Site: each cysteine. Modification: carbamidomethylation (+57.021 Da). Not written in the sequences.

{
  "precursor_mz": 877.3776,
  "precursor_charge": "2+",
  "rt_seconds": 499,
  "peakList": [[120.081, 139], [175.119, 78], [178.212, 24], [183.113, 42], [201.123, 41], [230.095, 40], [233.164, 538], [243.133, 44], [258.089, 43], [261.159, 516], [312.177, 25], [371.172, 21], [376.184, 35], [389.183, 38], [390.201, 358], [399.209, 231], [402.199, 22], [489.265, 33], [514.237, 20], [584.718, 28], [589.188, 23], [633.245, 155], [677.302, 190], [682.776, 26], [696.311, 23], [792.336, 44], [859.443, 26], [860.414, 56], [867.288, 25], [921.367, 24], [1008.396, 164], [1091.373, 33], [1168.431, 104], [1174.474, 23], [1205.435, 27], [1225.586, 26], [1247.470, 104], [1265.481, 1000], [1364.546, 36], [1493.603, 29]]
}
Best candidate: FIEVPCSEDYDSHR
Estimated confidence: 0.99
Modified residues: only the fixed ones
Chemical formula: C75H108N20O27S
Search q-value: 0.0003
Neutral mass: 1752.741 Da
Order not fixed by the main ion series: F1-I2
Peak assignments:
120.081	imm(F)
175.119	y1
230.095	int PC-CO
233.164	a2
243.133	int IE
258.089	int PC
261.159	b2
312.177	y2
390.201	b3
399.209	y3
489.265	b4
514.237	y4
584.718	y9++
589.188	int PCSED
633.245	y10++
677.302	y5
682.776	y11++
792.336	y6
921.367	y7
1008.396	y8
1168.431	y9
1247.470	y10-H2O
1265.481	y10
1364.546	y11
1493.603	y12

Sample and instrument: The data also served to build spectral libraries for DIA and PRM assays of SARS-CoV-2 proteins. Digestion of the proteins employed trypsin. MS/MS acquired on Orbitrap Fusion Lumos.